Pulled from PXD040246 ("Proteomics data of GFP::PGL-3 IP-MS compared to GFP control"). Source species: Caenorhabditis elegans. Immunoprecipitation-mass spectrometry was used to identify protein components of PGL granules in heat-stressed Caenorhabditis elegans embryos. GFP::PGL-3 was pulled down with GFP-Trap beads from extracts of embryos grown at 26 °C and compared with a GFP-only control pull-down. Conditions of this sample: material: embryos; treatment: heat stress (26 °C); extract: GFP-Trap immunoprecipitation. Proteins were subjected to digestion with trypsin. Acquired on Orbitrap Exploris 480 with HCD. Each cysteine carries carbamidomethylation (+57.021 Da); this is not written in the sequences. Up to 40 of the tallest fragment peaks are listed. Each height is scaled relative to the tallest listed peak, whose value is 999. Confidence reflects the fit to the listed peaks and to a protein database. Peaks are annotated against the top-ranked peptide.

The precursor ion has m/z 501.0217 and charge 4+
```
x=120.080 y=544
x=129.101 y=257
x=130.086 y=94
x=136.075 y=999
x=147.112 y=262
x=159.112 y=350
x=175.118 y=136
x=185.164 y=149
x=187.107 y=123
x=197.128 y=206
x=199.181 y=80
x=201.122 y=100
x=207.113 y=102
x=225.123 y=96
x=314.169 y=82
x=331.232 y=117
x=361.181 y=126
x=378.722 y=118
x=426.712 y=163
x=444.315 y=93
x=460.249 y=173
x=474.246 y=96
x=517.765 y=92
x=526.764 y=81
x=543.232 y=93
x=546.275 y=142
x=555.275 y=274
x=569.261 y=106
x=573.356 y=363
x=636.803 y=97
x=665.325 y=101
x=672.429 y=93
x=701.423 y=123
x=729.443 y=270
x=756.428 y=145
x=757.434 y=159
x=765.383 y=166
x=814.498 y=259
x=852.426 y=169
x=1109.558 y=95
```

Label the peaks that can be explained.
147.112  y1+
331.232  y3+
444.315  y4+
573.356  y5+
672.429  y6+
729.443  y7+
569.261  b5+
765.383  b7+
852.426  b8+
426.712  b8++
526.764  b10++
1109.558  b11+
555.275  b11++
636.803  b12++
665.325  b13++
129.101  y1-H2O+
130.086  y1-NH3+
474.246  b9-H2O++
517.765  b10-H2O++
546.275  b11-H2O++
159.112  int(VS-CO)
187.107  int(VS)
197.128  int(PV)
201.122  int(SL)
314.169  int(ELA)
136.075  imm Y

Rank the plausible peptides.
KTDSHPVSLSGYGVELAIK
Reliability: 99%

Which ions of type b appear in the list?
b5, b7, b8, b10, b11, b12 and b13.

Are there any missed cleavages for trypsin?
It contains 1, located after K1.